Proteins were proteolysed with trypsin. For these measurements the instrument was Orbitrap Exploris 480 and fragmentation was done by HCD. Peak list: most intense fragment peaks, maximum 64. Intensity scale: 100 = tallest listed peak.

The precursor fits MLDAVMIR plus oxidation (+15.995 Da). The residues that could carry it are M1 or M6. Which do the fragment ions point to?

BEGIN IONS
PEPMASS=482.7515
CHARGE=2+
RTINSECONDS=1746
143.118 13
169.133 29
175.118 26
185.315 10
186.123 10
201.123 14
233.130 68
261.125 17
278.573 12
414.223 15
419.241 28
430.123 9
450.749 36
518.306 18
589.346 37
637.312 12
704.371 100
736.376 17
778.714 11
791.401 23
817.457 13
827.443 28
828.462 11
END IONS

The modified site is M1, giving M(+15.99)LDAVMIR. y_3 at 419.241, y_5 at 589.346 and y_6 at 704.371 can be explained by M1 but not by M6.

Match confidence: 99%
Fragment annotation: 704.371 y_6, 233.130 a_2, 589.346 y_5, 450.749 parent-CH4SO++, 419.241 y_3, 175.118 y_1, 518.306 y_4, 261.125 b_2, 817.457 y_7